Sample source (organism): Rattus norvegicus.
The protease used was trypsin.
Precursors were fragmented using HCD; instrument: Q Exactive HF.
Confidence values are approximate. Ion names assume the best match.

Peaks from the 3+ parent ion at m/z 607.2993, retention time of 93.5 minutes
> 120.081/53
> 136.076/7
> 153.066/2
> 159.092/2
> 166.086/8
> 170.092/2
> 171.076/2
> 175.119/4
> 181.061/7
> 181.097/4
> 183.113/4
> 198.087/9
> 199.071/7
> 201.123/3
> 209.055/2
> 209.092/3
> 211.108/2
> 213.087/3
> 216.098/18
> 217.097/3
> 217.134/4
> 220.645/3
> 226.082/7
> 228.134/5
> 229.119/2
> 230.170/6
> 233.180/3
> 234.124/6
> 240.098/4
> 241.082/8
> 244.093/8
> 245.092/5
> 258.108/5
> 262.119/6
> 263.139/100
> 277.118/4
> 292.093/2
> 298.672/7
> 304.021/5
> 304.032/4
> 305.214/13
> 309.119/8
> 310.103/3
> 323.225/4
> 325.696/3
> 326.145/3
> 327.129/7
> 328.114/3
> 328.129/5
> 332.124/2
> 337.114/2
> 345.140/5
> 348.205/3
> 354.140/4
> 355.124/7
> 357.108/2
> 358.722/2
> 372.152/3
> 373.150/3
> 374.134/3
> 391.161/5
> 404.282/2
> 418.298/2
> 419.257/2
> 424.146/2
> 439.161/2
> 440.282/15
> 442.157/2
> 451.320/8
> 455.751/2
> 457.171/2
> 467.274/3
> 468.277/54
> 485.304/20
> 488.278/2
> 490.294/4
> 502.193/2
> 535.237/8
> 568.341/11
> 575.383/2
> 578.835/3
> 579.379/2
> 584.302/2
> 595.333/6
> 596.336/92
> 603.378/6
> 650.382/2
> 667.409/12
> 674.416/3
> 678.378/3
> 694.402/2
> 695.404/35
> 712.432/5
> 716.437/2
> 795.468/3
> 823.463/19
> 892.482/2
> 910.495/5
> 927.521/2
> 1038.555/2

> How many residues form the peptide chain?
Length: 12 residues.

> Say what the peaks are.
y1 (166.086), y2 (263.139), b1 (468.277), b2 (596.336), b3 (695.404), b4 (823.463), b5 (910.495), b6 (1038.555), b3-NH3 (678.378), b5-H2O (892.482), a1 (440.282), a2 (568.341), a3 (667.409), a4 (795.468), internal-QS-H2O (198.087), internal-QS (216.098), internal-EN-H2O (226.082), internal-QV (228.134), internal-NF-CO (234.124), internal-QE-H2O (240.098), internal-EN (244.093), internal-QE (258.108), internal-NF (262.119), internal-FE (277.118), internal-SQE-H2O (327.129), internal-SQE (345.140), internal-QEN-H2O (354.140), internal-QEN (372.152), internal-ENF-H2O (373.150), internal-ENF (391.161), immonium F (120.081), immonium Y (136.076), cleaved tag (305.214)

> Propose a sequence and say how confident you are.
[+304.2071]-YQVQSQENFEPF
Match confidence: confident, 99%